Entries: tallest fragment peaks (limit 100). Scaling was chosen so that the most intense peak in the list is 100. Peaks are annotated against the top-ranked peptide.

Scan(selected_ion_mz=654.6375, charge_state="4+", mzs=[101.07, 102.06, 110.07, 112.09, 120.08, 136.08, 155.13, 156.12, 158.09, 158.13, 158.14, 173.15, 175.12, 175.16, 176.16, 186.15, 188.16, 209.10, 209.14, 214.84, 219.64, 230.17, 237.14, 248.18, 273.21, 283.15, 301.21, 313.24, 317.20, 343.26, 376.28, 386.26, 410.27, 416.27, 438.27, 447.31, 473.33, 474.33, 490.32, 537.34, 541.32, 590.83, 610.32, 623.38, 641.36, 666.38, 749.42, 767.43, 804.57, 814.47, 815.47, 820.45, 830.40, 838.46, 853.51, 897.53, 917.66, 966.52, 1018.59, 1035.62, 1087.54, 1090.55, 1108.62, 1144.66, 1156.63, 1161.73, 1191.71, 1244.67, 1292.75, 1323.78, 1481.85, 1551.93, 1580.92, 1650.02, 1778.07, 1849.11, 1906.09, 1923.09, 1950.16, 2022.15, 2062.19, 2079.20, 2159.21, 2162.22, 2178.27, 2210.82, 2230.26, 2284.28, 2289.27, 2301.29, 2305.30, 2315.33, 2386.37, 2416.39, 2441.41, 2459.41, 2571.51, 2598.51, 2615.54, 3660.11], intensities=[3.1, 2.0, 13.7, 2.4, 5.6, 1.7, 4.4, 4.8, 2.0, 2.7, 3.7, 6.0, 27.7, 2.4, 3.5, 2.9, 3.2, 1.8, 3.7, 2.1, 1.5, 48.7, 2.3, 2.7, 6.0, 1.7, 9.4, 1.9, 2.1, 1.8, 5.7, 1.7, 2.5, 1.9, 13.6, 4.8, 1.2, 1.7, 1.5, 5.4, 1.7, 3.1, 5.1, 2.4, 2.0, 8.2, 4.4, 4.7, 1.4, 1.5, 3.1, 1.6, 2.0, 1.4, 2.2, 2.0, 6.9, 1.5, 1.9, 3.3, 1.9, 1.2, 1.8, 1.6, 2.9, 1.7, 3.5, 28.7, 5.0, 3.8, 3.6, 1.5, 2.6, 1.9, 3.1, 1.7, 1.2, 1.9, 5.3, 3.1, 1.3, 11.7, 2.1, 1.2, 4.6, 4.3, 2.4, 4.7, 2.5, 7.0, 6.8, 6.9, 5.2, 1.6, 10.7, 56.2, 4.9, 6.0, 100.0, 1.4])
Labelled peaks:
175.12,y1
1035.62,y6
1191.71,y8
1292.75,y9
1650.02,y10
1778.07,y11
1849.11,y12
1950.16,y13
2079.20,y14
2178.27,y15
2315.33,y16
301.21,b1
438.27,b2
219.64,b2++
537.34,b3
666.38,b4
767.43,b5
838.46,b6
966.52,b7
1323.78,b8
1481.85,b10
1580.92,b11
2441.41,b16
158.09,y1-NH3
1018.59,y6-NH3
2062.19,y14-NH3
749.42,b5-H2O
820.45,b6-H2O
273.21,a1
410.27,a2
2615.54,prec
101.07,immonium Q
102.06,immonium E
110.07,immonium H
112.09,immonium R-NH3
120.08,immonium F
230.17,tag ion
Best match: (tmt)-AHVETAQK(tmt)TGVFQLK(tmt)DR (99%)
Chemical formula: C108[13C]12H198N29[15N]3O32
Backbone bonds with an ion: 12 of 16
Protein: Leucine-rich repeat-containing protein 57 (LRRC57, Q8N9N7)
Protein's organism: Homo sapiens

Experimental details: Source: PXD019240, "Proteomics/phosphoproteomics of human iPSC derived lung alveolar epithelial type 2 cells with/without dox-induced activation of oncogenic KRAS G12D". Biological source: Homo sapiens. For digestion, trypsin was used. Instrument | Q Exactive HF-X. Fragment peaks have been charge-reduced to 1+ wherever their charge could be determined.